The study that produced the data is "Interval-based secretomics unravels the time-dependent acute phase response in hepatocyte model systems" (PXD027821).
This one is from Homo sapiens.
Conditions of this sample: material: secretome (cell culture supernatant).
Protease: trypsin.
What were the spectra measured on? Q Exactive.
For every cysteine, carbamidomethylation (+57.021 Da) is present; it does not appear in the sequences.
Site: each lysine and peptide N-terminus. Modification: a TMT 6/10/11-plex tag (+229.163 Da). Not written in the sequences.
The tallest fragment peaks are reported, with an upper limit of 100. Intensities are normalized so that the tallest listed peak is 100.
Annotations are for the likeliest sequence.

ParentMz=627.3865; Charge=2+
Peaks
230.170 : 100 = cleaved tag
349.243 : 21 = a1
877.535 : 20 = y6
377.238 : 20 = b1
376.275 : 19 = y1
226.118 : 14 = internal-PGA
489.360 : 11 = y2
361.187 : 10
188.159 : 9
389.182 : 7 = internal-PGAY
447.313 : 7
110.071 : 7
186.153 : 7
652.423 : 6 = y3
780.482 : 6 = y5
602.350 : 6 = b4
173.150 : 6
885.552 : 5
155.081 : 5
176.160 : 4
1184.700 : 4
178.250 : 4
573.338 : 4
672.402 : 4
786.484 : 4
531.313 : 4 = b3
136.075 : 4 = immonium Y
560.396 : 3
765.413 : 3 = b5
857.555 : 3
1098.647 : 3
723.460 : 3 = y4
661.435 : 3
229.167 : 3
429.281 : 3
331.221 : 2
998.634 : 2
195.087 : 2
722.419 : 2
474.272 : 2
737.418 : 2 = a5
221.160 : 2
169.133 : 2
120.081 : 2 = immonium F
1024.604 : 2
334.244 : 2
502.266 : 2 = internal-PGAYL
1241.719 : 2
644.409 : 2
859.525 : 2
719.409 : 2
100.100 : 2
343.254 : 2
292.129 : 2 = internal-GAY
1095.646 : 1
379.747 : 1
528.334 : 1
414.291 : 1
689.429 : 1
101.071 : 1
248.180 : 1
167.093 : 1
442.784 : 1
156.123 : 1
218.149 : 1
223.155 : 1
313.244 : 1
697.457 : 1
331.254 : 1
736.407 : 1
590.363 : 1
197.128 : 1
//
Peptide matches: {"FPGAYLK": 0.99}
Mass error: -0.1 ppm; Intensity explained: 63%; Cleavages seen: 6 of 6; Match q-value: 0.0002; Organism: Homo sapiens; Stretches of unproven order: none